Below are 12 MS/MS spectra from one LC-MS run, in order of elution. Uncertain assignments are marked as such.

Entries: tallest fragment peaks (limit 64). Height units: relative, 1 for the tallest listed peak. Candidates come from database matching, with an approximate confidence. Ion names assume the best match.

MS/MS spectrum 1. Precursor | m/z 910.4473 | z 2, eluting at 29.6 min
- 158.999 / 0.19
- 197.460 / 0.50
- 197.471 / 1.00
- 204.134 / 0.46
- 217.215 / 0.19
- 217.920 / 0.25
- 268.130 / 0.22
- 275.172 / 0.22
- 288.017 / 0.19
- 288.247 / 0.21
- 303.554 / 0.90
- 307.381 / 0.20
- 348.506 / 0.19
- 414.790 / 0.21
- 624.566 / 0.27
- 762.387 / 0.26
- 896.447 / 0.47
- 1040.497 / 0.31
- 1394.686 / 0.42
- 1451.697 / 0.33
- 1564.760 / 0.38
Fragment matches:
| m/z | ion |
|---|---|
| 204.134 | y2 |
| 275.172 | y3 |
| 896.447 | y10 |
| 1040.497 | y12 |
| 1394.686 | y16 |
| 1451.697 | y17 |
| 1564.760 | y18 |
| 762.387 | b9-H2O |
| 268.130 | internal GPP(+15.99) |
Top candidate: TGPP(+15.99)GPSGISGPP(+15.99)GP(+15.99)P(+15.99)GAAGK, 0.20; or TGPP(+15.99)GPSGISGP(+15.99)P(+15.99)GPP(+15.99)GAAGK, 0.15
The site of the modification is ambiguous.
Observed mass: 1818.880 Da

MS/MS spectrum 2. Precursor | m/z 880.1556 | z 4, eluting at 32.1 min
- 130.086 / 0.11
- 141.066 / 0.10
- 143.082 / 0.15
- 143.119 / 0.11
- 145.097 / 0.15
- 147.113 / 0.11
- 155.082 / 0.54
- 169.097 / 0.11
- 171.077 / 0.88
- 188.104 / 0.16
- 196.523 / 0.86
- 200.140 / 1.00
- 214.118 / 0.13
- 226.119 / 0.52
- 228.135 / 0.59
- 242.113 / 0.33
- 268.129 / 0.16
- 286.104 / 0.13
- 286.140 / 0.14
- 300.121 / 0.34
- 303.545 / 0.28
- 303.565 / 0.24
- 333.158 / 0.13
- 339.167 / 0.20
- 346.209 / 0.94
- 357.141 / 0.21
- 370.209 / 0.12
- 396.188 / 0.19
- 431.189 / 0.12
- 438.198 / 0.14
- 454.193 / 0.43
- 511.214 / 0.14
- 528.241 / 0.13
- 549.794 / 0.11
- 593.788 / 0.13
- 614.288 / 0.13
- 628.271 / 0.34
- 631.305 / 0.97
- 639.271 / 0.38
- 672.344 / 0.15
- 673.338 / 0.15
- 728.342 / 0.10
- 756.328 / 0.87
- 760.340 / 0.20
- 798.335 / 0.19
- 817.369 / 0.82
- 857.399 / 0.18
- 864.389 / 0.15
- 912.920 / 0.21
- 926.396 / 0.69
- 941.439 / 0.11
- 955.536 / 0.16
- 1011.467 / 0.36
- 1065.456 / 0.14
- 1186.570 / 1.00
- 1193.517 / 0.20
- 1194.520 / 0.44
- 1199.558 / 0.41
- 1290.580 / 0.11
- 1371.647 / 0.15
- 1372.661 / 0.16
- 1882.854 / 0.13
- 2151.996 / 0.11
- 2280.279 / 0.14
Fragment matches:
| m/z | ion |
|---|---|
| 147.113 | y1 |
| 346.209 | y4 |
| 631.305 | y7 |
| 760.340 | y8 |
| 817.369 | y9 |
| 1186.570 | y13 |
| 593.788 | y13 2+ |
| 1371.647 | y15 |
| 864.389 | y19 2+ |
| 912.920 | y20 2+ |
| 941.439 | y21 2+ |
| 242.113 | b3 |
| 756.328 | b8 |
| 926.396 | b10 |
| 1193.517 | b13 |
| 1290.580 | b14 |
| 130.086 | y1-NH3 |
| 200.140 | y2-H2O |
| 1065.456 | b24-NH3 2+ |
| 214.118 | a3 |
| 226.119 | internal GPA |
| 268.129 | internal P(+15.99)GP |
| 286.104 | internal P(+15.99)GD |
| 300.121 | internal GEP(+15.99) |
| 333.158 | internal GFAG |
| 339.167 | internal P(+15.99)GPA |
| 357.141 | internal AP(+15.99)GD |
| 370.209 | internal P(+15.99)GAK |
| 396.188 | internal P(+15.99)GPAG |
| 438.198 | internal P(+15.99)GPP(+15.99)G |
| 454.193 | internal PP(+15.99)GAD |
| 511.214 | internal PP(+15.99)GADG |
| 628.271 | internal P(+15.99)GDRGE |
| 1372.661 | y15 13C |
Top candidate: GAP(+15.99)GDRGEP(+15.99)GPP(+15.99)GPAGFAGPP(+15.99)GADGQP(+15.99)GAKGEP(+15.99)GDAGAK, 0.35
Observed mass: 3516.593 Da

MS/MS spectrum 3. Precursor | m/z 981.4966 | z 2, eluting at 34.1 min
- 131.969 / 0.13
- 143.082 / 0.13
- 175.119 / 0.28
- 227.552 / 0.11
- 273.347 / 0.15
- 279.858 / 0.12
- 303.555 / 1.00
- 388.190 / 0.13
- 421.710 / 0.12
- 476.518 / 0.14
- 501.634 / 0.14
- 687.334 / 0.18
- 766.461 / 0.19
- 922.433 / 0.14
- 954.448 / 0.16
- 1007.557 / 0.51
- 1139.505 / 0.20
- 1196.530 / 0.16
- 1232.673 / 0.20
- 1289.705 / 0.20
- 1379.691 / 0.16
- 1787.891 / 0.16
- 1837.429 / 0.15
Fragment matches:
| m/z | ion |
|---|---|
| 175.119 | y1 |
| 766.461 | y8 |
| 1007.557 | y11 |
| 1232.673 | y14 |
| 1289.705 | y15 |
| 1139.505 | b13 |
| 1196.530 | b14 |
| 1787.891 | b21 |
Top candidate: SGDRGEAGPAGP(+15.99)AGPIGPVGAR, 0.35
Observed mass: 1960.979 Da

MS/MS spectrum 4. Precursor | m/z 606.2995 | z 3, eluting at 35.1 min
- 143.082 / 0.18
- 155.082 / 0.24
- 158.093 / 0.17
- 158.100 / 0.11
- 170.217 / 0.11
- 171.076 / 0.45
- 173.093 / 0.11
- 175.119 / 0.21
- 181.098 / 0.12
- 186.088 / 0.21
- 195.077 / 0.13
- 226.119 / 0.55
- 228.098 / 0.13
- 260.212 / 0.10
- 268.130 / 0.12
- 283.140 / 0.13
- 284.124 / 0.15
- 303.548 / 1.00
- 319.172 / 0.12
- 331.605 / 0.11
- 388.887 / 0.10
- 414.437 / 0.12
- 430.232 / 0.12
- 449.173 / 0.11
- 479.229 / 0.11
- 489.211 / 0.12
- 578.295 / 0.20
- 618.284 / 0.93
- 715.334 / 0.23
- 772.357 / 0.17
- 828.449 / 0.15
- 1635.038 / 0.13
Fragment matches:
| m/z | ion |
|---|---|
| 175.119 | y1 |
| 319.172 | y3 |
| 618.284 | y6 |
| 715.334 | y7 |
| 772.357 | y8 |
| 155.082 | b2 |
| 268.130 | b3 |
| 578.295 | b7 |
| 158.093 | y1-NH3 |
| 226.119 | internal AGP |
| 284.124 | internal GP(+15.99)P(+15.99) |
Top candidate: GPP(+15.99)GPVGP(+15.99)P(+15.99)GLAGPP(+15.99)GESGR, 0.30
Observed mass: 1815.877 Da

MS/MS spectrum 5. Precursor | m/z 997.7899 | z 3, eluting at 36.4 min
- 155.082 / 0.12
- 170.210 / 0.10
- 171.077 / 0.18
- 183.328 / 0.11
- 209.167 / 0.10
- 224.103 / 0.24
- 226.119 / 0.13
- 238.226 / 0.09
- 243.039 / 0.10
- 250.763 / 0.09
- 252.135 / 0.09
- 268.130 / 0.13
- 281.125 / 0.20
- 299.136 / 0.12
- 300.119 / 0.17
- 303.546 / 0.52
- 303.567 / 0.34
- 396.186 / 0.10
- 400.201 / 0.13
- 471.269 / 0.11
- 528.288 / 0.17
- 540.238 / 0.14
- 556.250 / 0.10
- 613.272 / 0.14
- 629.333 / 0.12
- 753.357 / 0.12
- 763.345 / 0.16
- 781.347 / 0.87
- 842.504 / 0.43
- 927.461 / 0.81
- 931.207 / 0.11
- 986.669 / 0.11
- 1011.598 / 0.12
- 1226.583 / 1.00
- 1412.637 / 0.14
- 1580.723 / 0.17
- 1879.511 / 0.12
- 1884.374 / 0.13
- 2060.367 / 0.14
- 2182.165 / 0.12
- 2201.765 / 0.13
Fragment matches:
| m/z | ion |
|---|---|
| 471.269 | y5 |
| 528.288 | y6 |
| 629.333 | y7 |
| 927.461 | y10 |
| 1226.583 | y13 |
| 1412.637 | y15 |
| 1580.723 | y17 |
| 155.082 | b2 |
| 268.130 | b3 |
| 396.186 | b5 |
| 540.238 | b7 |
| 781.347 | b10 |
| 763.345 | b10-H2O |
| 171.077 | internal P(+15.99)G |
| 226.119 | internal GPA |
| 299.136 | internal GP(+15.99)Q |
| 300.119 | internal GEP(+15.99) |
Top candidate: GPP(+15.99)GASGAP(+15.99)GP(+15.99)QGFQGPAGEP(+15.99)GEP(+15.99)GQTGPAGAR, 0.30
Observed mass: 2990.348 Da

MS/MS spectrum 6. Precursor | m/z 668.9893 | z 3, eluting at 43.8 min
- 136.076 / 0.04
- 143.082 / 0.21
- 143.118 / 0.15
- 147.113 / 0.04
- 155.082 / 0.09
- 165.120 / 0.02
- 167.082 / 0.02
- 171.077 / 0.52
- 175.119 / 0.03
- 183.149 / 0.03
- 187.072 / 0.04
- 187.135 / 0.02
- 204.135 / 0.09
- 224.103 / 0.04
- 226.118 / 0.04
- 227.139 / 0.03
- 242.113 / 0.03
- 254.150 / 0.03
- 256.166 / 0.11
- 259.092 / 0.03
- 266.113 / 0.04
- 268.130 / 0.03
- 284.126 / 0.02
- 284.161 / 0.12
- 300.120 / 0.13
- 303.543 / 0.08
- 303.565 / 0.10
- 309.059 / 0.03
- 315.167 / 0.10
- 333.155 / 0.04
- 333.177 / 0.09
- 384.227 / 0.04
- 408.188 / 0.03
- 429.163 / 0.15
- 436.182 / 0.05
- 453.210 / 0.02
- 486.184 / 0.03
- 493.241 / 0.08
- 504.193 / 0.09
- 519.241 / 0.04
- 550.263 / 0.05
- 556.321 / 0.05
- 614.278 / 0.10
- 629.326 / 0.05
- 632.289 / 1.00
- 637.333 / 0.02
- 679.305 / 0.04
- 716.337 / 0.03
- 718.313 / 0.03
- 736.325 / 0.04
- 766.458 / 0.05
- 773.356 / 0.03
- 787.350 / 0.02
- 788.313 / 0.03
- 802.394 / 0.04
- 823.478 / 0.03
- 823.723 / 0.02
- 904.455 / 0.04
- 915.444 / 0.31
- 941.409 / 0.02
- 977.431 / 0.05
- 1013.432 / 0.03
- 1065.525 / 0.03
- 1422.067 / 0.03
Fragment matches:
| m/z | ion |
|---|---|
| 147.113 | y1 |
| 204.135 | y2 |
| 333.177 | y3 |
| 519.241 | y5 |
| 632.289 | y6 |
| 802.394 | y8 |
| 915.444 | y9 |
| 187.072 | b2 |
| 284.126 | b3 |
| 679.305 | b7 |
| 736.325 | b8 |
| 977.431 | b11 |
| 315.167 | y3-H2O |
| 614.278 | y6-H2O |
| 266.113 | b3-H2O |
| 436.182 | b5-H2O |
| 718.313 | b8-H2O |
| 143.082 | internal P(+15.99)G-CO |
| 155.082 | internal GP |
| 171.077 | internal P(+15.99)G |
| 224.103 | internal GPS-H2O |
| 226.118 | internal PQ |
| 227.139 | internal LP(+15.99) |
| 242.113 | internal GPS |
| 259.092 | internal EE |
| 268.130 | internal GPP(+15.99) |
| 284.161 | internal GLP(+15.99) |
| 300.120 | internal P(+15.99)GE |
| 429.163 | internal P(+15.99)GEE |
| 453.210 | internal P(+15.99)GPQG |
| 486.184 | internal P(+15.99)GEEG |
| 493.241 | internal PP(+15.99)GPQ |
| 550.263 | internal PP(+15.99)GPQG |
Top candidate: EGPP(+15.99)GPQGPSGLP(+15.99)GIP(+15.99)GEEGK, 0.75
Observed mass: 2003.946 Da

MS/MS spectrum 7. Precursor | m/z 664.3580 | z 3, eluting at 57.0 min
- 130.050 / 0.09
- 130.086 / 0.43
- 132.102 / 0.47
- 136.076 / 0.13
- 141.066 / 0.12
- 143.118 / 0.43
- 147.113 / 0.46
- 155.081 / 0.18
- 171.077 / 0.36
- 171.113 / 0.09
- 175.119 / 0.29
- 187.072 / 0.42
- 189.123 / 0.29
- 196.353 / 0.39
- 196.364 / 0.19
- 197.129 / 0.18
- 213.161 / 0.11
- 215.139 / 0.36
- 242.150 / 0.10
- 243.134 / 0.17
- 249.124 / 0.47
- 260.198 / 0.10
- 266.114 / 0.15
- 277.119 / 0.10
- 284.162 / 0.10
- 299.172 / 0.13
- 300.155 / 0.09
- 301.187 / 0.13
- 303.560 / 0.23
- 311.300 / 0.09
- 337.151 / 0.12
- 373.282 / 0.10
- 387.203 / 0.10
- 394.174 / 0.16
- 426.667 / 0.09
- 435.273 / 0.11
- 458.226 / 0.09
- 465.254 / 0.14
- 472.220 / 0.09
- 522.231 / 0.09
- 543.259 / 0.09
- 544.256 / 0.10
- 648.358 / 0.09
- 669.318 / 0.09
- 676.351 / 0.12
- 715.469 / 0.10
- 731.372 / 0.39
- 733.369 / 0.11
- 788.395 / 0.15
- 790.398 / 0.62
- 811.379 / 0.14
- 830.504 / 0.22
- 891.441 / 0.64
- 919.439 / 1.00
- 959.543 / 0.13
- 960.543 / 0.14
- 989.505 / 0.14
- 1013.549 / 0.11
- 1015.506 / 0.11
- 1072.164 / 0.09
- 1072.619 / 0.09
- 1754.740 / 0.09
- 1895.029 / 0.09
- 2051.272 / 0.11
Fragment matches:
| m/z | ion |
|---|---|
| 147.113 | y1 |
| 260.198 | y2 |
| 373.282 | y3 |
| 715.469 | y6 |
| 830.504 | y7 |
| 959.543 | y8 |
| 1072.619 | y9 |
| 465.254 | b5 |
| 676.351 | b8 |
| 733.369 | b9 |
| 790.398 | b10 |
| 919.439 | b11 |
| 130.086 | y1-NH3 |
| 1015.506 | b12-NH3 |
| 648.358 | a8 |
| 891.441 | a11 |
| 300.155 | internal GEL |
| 458.226 | internal N(+0.98)TLQ |
| 960.543 | y8 13C |
Top candidate: RPPGGPGGGGELEN(+0.98)TLQLIK, 0.90; or RPPGGPGGGGELENTLQ(+0.98)LIK, 0.05
The site of the modification is ambiguous.
Mods: deamidation on N14 | Observed mass: 1990.052 Da

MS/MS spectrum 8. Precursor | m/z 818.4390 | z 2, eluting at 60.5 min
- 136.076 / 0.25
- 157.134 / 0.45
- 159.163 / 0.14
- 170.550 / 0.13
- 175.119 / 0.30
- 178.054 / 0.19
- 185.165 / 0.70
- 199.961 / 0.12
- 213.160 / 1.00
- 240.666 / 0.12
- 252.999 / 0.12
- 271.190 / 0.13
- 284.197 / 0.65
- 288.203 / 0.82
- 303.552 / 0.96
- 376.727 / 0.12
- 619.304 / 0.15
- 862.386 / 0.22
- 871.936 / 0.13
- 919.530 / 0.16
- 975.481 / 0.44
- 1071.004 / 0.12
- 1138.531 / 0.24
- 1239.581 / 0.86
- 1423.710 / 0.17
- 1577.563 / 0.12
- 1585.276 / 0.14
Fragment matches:
| m/z | ion |
|---|---|
| 175.119 | y1 |
| 288.203 | y2 |
| 619.304 | y5 |
| 862.386 | y7 |
| 975.481 | y8 |
| 1138.531 | y9 |
| 1239.581 | y10 |
| 1423.710 | y12 |
| 213.160 | b2 |
| 284.197 | b3 |
| 185.165 | a2 |
| 136.076 | imm. Y |
Top candidate: VLAITYLNESQ(+0.98)DLR, 0.95
Mods: deamidation on Q11 | Observed mass: 1634.863 Da

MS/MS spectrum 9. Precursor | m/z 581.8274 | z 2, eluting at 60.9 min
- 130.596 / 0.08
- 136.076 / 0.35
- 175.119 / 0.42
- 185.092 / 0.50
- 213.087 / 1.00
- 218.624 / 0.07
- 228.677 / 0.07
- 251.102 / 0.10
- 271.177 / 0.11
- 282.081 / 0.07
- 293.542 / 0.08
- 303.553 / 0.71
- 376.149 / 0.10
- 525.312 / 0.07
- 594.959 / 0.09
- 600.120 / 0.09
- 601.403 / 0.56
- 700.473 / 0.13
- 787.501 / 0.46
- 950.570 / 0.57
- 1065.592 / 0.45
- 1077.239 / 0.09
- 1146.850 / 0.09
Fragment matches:
| m/z | ion |
|---|---|
| 175.119 | y1 |
| 601.403 | y5 |
| 700.473 | y6 |
| 787.501 | y7 |
| 950.570 | y8 |
| 1065.592 | y9 |
| 213.087 | b2 |
| 376.149 | b3 |
| 271.177 | y2-NH3 |
| 185.092 | a2 |
| 251.102 | internal YS |
| 136.076 | imm. Y |
Top candidate: PDYSVSLLLR, 0.99
Mods: none | Observed mass: 1161.640 Da

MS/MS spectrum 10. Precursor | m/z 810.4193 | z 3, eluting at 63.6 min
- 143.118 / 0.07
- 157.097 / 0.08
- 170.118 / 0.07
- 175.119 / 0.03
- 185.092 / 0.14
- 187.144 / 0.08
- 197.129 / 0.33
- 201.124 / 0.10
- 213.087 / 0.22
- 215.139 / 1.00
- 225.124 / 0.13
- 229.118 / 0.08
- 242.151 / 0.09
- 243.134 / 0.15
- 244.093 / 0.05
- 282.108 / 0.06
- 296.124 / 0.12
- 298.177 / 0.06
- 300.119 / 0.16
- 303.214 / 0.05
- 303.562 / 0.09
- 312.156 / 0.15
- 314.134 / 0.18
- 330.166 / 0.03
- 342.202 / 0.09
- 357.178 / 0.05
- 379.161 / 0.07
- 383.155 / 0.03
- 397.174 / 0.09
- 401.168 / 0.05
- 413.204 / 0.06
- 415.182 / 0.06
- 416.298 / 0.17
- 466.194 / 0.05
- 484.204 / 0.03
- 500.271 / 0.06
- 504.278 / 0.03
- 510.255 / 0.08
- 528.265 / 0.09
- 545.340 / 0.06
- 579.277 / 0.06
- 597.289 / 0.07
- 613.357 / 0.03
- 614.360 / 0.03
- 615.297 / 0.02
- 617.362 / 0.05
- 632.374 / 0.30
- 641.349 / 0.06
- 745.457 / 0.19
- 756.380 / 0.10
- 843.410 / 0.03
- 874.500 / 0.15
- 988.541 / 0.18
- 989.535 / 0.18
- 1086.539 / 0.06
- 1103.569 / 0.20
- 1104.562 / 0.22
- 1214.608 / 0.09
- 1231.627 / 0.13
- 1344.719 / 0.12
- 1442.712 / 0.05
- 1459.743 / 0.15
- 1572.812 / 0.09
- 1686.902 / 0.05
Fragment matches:
| m/z | ion |
|---|---|
| 303.214 | y2 |
| 416.298 | y3 |
| 545.340 | y4 |
| 632.374 | y5 |
| 745.457 | y6 |
| 874.500 | y7 |
| 988.541 | y8 |
| 1103.569 | y9 |
| 1231.627 | y10 |
| 1344.719 | y11 |
| 1459.743 | y12 |
| 1572.812 | y13 |
| 243.134 | b2 |
| 330.166 | b3 |
| 614.360 | y5-H2O |
| 1086.539 | y9-NH3 |
| 1214.608 | y10-NH3 |
| 1442.712 | y12-NH3 |
| 225.124 | b2-H2O |
| 312.156 | b3-H2O |
| 215.139 | a2 |
| 157.097 | internal SP-CO |
| 185.092 | internal SP |
| 201.124 | internal IS |
| 213.087 | internal PD |
| 229.118 | internal LD |
| 242.151 | internal LQ |
| 244.093 | internal QN(+0.98) |
| 282.108 | internal SPD-H2O |
| 296.124 | internal PDT-H2O |
| 298.177 | internal ISP |
| 300.119 | internal SPD |
| 314.134 | internal PDT |
| 342.202 | internal LLD |
| 357.178 | internal DLQ |
| 401.168 | internal SPDT |
| 413.204 | internal ISPD |
| 415.182 | internal PDTT |
| 528.265 | internal PDTTL |
| 641.349 | internal PDTTLL |
Top candidate: EISPDTTLLDLQN(+0.98)NEISELRK, 0.60; or EISPDTTLLDLQNN(+0.98)EISELRK, 0.40
The site of the modification is ambiguous.
Observed mass: 2428.236 Da

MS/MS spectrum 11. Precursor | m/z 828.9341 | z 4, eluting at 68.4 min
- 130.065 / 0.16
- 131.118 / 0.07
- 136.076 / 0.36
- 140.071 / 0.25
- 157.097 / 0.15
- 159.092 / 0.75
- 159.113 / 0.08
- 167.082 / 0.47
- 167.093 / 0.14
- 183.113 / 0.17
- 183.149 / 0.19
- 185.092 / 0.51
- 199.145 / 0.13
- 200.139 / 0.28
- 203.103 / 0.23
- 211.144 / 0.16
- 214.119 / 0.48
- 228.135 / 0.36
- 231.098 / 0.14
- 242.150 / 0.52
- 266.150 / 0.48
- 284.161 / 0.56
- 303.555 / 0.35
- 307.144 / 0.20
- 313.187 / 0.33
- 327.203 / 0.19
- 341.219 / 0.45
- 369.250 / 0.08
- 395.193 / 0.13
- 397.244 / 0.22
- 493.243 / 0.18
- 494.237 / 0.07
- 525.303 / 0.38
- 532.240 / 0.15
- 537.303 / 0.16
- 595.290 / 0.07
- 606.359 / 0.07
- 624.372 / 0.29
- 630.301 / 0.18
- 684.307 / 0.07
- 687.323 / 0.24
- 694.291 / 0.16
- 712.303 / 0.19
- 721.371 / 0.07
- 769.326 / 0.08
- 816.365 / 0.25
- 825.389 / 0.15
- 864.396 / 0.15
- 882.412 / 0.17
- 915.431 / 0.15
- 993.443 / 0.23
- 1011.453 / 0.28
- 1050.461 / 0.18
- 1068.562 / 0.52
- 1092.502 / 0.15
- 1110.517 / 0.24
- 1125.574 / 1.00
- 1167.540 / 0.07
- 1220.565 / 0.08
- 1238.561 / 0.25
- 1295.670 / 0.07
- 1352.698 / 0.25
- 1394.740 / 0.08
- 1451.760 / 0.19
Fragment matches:
| m/z | ion |
|---|---|
| 307.144 | y2 |
| 493.243 | y4 |
| 687.323 | y5 |
| 816.365 | y6 |
| 915.431 | y7 |
| 1125.574 | y9 |
| 1352.698 | y11 |
| 1451.760 | y12 |
| 231.098 | b2 |
| 712.303 | b6 |
| 825.389 | b7 |
| 882.412 | b8 |
| 1011.453 | b9 |
| 1110.517 | b10 |
| 1238.561 | b11 |
| 694.291 | b6-H2O |
| 864.396 | b8-H2O |
| 993.443 | b9-H2O |
| 1092.502 | b10-H2O |
| 1220.565 | b11-H2O |
| 203.103 | a2 |
| 684.307 | a6 |
| 266.150 | internal PSV-H2O |
| 284.161 | internal PSV |
| 313.187 | internal VVN |
| 327.203 | internal QVV |
| 341.219 | internal VLQ |
| 397.244 | internal PSVL |
| 525.303 | internal PSVLQ |
| 624.372 | internal PSVLQV |
| 159.092 | imm. W |
Top candidate: ETWTGHIGEVQPSVLQVVNLPIVEH(+57.02)SVC(+57.02)K, 0.60; or ETWTGHIGEVQPSVLQVVNLPIVE(+57.02)HSVC(+57.02)K, 0.15
The site of the modification is ambiguous.
Observed mass: 3311.707 Da

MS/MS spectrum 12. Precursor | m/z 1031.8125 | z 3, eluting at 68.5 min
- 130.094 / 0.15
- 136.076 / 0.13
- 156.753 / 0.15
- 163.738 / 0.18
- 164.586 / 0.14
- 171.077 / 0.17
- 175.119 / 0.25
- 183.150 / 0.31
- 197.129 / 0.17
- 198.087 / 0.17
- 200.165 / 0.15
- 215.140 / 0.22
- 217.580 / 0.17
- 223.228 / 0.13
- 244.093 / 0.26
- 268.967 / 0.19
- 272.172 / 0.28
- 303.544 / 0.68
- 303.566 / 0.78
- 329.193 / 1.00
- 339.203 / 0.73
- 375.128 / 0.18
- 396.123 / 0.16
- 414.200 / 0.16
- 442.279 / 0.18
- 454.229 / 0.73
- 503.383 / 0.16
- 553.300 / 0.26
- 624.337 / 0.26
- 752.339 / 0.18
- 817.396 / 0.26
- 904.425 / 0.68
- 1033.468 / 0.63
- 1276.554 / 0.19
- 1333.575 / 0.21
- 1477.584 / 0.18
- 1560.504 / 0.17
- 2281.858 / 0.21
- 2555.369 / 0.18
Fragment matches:
| m/z | ion |
|---|---|
| 175.119 | y1 |
| 272.172 | y2 |
| 329.193 | y3 |
| 442.279 | y4 |
| 817.396 | y7 |
| 904.425 | y8 |
| 1033.468 | y9 |
| 1276.554 | y11 |
| 1333.575 | y12 |
| 553.300 | y5-NH3 |
| 215.140 | a2 |
| 339.203 | internal PIQ |
| 414.200 | internal QDVA |
| 454.229 | internal PIQD |
| 624.337 | internal PIQDVA |
Top candidate: EIPIQDVAIQDFTC(+57.02)EGNEESSC(+57.02)QLGPR isolated at M+1, 0.90
Mods: carbamidomethylation on C14 and carbamidomethylation on C22 | Observed mass: 3092.416 Da (M+1 peak)

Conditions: The origin of the sample is Equus caballus. Experimental condition: material: dentin. The proteins had been digested by trypsin. MS used: Q Exactive HF.